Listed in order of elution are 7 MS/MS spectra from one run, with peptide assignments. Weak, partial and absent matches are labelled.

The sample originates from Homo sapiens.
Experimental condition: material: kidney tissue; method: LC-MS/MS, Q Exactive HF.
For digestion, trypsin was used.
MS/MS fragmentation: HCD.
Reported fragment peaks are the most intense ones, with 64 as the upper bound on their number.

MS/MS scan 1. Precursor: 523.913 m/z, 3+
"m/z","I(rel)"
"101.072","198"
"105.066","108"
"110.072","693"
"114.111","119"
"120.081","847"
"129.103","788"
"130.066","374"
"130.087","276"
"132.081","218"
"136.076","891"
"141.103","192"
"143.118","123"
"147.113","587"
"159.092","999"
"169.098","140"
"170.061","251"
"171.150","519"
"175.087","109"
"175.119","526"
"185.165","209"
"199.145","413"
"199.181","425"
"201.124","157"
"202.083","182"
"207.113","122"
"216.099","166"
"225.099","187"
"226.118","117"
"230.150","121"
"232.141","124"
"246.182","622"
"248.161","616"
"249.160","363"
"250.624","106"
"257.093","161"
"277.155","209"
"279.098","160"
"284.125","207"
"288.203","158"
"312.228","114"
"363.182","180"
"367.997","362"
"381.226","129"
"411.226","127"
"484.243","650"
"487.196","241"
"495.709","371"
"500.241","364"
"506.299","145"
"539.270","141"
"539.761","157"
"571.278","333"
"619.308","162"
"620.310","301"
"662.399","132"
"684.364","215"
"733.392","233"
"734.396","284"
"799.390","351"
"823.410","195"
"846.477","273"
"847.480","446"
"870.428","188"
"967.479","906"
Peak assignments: {"y1 +R": 175.119, "y2 +G": 232.141, "y3 +M": 363.182, "y4 +H": 500.241, "y4 2+": 250.624, "y5 +A": 571.278, "y6 +L": 684.364, "y7 +D": 799.390, "y8 +A": 870.428, "y9 +P": 967.479, "y9 2+": 484.243, "y10-H2O 2+": 539.270, "y10-NH3 2+": 539.761, "internal-PAD": 284.125, "imm. Q": 101.072, "imm. H": 110.072, "imm. W": 159.092}
Candidates, best first: {"WSNSQPADLAHMGR": "firm"}

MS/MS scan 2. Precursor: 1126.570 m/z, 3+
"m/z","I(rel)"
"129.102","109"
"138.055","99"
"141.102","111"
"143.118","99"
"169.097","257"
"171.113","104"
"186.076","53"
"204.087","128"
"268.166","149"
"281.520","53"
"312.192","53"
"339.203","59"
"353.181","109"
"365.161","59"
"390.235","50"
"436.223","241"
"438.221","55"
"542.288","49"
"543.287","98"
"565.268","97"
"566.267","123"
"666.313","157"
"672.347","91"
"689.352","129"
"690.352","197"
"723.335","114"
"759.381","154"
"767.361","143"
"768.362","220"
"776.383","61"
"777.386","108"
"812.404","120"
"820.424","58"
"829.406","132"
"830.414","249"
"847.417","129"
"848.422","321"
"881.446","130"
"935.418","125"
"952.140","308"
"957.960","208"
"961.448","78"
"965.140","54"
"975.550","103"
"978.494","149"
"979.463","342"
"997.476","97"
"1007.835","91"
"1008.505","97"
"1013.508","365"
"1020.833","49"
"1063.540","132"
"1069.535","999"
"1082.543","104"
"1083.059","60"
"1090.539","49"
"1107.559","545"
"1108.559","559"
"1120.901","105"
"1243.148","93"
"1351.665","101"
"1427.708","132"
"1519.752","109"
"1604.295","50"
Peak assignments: {"y3 +KDK": 390.235, "y6 +MSD": 723.335, "y8 +PD": 935.418, "y28 2+": 1427.708, "y30 2+ +PS": 1519.752, "y32 3+ +PA": 1069.535, "b2 +AV": 171.113, "b3 +P": 268.166, "b4 +A": 339.203, "y1-H2O": 129.102, "b12-H2O": 1108.559, "a2": 143.118}
Candidates, best first: {"AVPAPSPGPTHNSPELGRPPAAGVLAPDMSDKDK with an M+1 precursor": "tentative"}

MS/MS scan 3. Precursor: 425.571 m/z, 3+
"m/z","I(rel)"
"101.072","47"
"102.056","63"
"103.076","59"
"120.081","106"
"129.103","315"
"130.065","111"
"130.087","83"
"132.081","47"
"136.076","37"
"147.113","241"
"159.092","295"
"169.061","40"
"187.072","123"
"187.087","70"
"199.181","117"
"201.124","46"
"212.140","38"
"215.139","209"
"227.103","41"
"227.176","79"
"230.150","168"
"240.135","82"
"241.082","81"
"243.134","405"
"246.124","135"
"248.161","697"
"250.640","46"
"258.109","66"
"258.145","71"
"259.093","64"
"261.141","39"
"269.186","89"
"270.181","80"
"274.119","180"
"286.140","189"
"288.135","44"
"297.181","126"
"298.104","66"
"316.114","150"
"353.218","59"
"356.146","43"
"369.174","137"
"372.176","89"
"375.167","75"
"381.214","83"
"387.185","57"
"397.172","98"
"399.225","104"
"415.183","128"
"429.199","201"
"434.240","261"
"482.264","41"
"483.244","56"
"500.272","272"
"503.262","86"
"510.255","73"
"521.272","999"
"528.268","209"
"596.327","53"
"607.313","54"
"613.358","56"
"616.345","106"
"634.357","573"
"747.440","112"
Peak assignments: {"y1 +K": 147.113, "y2 +T": 248.161, "y3 +W": 434.240, "y4 +S": 521.272, "y4 2+": 261.141, "y5 +L": 634.357, "y6 +L": 747.440, "b2 +LE": 243.134, "b3 +E": 372.176, "b4 +G": 429.199, "b5 +V": 528.268, "y1-H2O": 129.103, "y1-NH3": 130.087, "y2-H2O": 230.150, "y4-H2O": 503.262, "y5-H2O": 616.345, "b5-H2O": 510.255, "a2": 215.139, "a5": 500.272, "internal-EG-H2O": 169.061, "internal-EG": 187.072, "internal-LL-CO": 199.181, "internal-LS": 201.124, "internal-LL": 227.176, "internal-EE-H2O": 241.082, "internal-SW-CO": 246.124, "internal-EE": 259.093, "internal-GVL": 270.181, "internal-SW": 274.119, "internal-EGV": 286.140, "internal-WT": 288.135, "internal-EEG-H2O": 298.104, "internal-EEG": 316.114, "internal-SWT": 375.167, "internal-EGVL": 399.225, "internal-EEGV": 415.183, "imm. E": 102.056, "imm. W": 159.092}
Candidates, best first: {"LEEGVLLSWTK": "firm"}

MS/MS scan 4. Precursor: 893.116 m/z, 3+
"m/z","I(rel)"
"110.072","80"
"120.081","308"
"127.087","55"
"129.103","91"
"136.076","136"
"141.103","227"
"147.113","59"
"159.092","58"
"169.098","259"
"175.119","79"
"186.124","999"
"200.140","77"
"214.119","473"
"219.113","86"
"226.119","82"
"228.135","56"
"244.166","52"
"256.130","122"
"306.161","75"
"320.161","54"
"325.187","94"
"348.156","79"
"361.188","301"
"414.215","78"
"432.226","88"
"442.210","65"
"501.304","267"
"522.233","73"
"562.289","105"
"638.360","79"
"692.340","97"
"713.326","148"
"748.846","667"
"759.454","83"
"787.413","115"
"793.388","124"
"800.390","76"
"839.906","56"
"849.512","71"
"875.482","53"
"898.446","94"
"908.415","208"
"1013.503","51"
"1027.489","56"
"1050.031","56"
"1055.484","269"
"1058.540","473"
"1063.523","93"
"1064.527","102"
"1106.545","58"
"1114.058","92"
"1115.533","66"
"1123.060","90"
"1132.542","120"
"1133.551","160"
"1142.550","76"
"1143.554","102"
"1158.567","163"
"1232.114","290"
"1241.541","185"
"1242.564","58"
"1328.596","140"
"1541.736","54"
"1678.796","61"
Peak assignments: {"y1 +K": 147.113, "y5": 501.304, "y6 +H": 638.360, "y8 +ME": 898.446, "y9 +E": 1027.489, "y14": 1541.736, "y15 +H": 1678.796, "y15 2+": 839.906, "y19 2+": 1058.540, "y20 2+ +E": 1123.060, "y22 2+ +FA": 1232.114, "b2 +NV": 214.119, "b3 +F": 361.188, "b4 +A": 432.226, "y1-H2O": 129.103, "y19-NH3 2+": 1050.031, "y20-H2O 2+": 1114.058, "b4-H2O": 414.215, "a2": 186.124, "internal-QV-CO": 200.140, "internal-FA": 219.113, "internal-PQ": 226.119, "internal-QV": 228.135, "internal-PQV": 325.187, "internal-FAE": 348.156, "imm. H": 110.072, "imm. F": 120.081}
Candidates, best first: {"NVFAEPQVLHNGLVMEMEHPTVGK with an M+1 precursor": "good"}

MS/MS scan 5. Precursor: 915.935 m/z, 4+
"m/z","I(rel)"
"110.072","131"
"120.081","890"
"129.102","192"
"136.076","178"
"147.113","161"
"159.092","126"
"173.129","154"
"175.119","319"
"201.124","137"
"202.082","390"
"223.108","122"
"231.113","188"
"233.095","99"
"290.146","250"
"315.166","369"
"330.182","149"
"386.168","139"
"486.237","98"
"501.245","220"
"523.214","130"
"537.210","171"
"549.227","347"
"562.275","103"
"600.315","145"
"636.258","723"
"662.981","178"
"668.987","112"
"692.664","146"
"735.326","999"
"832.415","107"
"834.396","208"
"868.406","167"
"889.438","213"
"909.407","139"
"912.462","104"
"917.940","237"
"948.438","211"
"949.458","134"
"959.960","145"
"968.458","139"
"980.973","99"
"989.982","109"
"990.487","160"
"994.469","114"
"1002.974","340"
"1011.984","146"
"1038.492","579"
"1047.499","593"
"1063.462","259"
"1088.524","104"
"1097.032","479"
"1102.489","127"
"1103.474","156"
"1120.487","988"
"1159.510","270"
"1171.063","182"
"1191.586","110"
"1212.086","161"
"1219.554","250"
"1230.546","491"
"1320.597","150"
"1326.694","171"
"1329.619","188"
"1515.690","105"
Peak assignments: {"y1 +R": 175.119, "y2 +D": 290.146, "y5 +GSD": 549.227, "y6 +S": 636.258, "y7 +V": 735.326, "y8 +V": 834.396, "y9 +N": 948.438, "y10 +D": 1063.462, "y11 +G": 1120.487, "y12 +V": 1219.554, "y13 +T": 1320.597, "b16 2+": 868.406, "b17 2+ +V": 917.940, "b18 2+ +T": 968.458, "b19 2+ +S": 1011.984, "b20 2+ +A": 1047.499, "b21 2+ +V": 1097.032, "b19-H2O 2+": 1002.974, "b20-H2O 2+": 1038.492, "b21-NH3 2+": 1088.524, "b23-H2O 2+": 1212.086, "internal-SI-CO": 173.129, "internal-SI": 201.124, "internal-VGDN": 386.168, "imm. H": 110.072, "imm. F": 120.081}
Candidates, best first: {"DPSIHSVNVFQGHTDTVTSAVFTVGDNVVSGSDDR with an M+1 precursor": "good"}

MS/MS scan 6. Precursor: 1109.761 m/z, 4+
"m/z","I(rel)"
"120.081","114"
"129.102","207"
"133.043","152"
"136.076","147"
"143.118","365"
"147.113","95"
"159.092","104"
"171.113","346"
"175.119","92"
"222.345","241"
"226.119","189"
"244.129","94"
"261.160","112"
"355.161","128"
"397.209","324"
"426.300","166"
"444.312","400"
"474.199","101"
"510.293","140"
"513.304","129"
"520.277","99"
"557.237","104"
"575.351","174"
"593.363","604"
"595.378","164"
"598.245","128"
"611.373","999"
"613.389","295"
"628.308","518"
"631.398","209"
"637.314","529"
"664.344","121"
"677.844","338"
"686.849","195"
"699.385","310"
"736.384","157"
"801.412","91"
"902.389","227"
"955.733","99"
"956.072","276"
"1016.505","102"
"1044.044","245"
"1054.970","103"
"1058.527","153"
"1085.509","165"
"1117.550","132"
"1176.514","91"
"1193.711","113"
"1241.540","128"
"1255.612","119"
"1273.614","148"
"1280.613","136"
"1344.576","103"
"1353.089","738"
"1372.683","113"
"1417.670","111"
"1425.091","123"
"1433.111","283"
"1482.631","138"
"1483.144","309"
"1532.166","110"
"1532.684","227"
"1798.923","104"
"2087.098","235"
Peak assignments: {"y1 +K": 147.113, "y3 +YS": 397.209, "y4 +I": 510.293, "y6 +YQ": 801.412, "y8 +NT": 1016.505, "y9 +T": 1117.550, "y10 +Y": 1280.613, "y11 +H": 1417.670, "y12 +D": 1532.684, "y22 2+": 1353.089, "y22 3+": 902.389, "y23 2+ +C[Carbamidomethyl]": 1433.111, "y23 3+": 955.733, "y24 2+ +V": 1482.631, "y25 2+ +V": 1532.166, "b2 +AV": 171.113, "b5 +VDK": 513.304, "b6 +W": 699.385, "b9 +PDF": 1058.527, "b11 +NT": 1273.614, "b11 2+": 637.314, "b12 +V": 1372.683, "b12 2+": 686.849, "b13 2+ +V": 736.384, "y1-H2O": 129.102, "y22-NH3 2+": 1344.576, "b11-H2O": 1255.612, "b11-H2O 2+": 628.308, "b12-H2O 2+": 677.844, "a2": 143.118, "internal-PQ": 226.119, "internal-DK": 244.129, "internal-PQE": 355.161, "internal-PDFN": 474.199, "internal-PQEQD": 598.245, "imm. F": 120.081, "imm. C(cam)": 133.043, "imm. Y": 136.076, "imm. W": 159.092, "y23 3+ isotope": 956.072, "y24 2+ isotope": 1483.144}
Candidates, best first: {"AVVDKWPDFNTVVVC[Carbamidomethyl]PQEQDMTDDLDHYTNTYQIYSK with an M+1 precursor": "good"}

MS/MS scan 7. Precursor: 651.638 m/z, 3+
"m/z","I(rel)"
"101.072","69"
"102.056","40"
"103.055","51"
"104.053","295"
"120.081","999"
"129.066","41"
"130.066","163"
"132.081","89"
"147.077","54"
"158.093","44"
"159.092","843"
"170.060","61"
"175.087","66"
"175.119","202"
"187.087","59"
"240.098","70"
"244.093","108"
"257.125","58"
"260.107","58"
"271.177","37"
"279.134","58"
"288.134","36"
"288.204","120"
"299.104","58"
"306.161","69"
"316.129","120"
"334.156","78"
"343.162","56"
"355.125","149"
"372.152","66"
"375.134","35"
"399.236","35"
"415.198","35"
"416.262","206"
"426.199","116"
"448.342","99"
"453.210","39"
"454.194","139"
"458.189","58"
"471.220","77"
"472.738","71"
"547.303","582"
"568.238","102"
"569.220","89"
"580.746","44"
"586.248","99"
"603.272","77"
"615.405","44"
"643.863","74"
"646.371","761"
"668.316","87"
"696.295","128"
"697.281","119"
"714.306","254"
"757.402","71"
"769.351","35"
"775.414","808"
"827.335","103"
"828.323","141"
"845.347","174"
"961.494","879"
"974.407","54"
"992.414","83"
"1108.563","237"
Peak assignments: {"y1 +R": 175.119, "y2 +L": 288.204, "y3 +Q": 416.262, "y4 +M": 547.303, "y5 +V": 646.371, "y6 +E": 775.414, "y7 +W": 961.494, "y8 +F": 1108.563, "b2 +QQ": 257.125, "b3 +D": 372.152, "b4 +V": 471.220, "b5 +D": 586.248, "b6 +Q": 714.306, "b7 +M": 845.347, "b8 +F": 992.414, "y1-NH3": 158.093, "y2-NH3": 271.177, "y3-NH3": 399.236, "y6-H2O": 757.402, "y7-NH3 2+": 472.738, "b2-NH3": 240.098, "b3-NH3": 355.125, "b4-H2O": 453.210, "b4-NH3": 454.194, "b5-H2O": 568.238, "b5-NH3": 569.220, "b6-H2O": 696.295, "b6-NH3": 697.281, "b7-H2O": 827.335, "b7-NH3": 828.323, "b8-H2O": 974.407, "a1": 101.072, "internal-QD": 244.093, "internal-QM": 260.107, "internal-WE-CO": 288.134, "internal-FW-CO": 306.161, "internal-WE": 316.129, "internal-FW": 334.156, "internal-QDV": 343.162, "internal-DQM": 375.134, "internal-WEV": 415.198, "internal-QDVD": 458.189, "imm. E": 102.056, "imm. M": 104.053, "imm. F": 120.081, "imm. W": 159.092}
Candidates, best first: {"QQDVDQMFWEVMQLR": "firm"}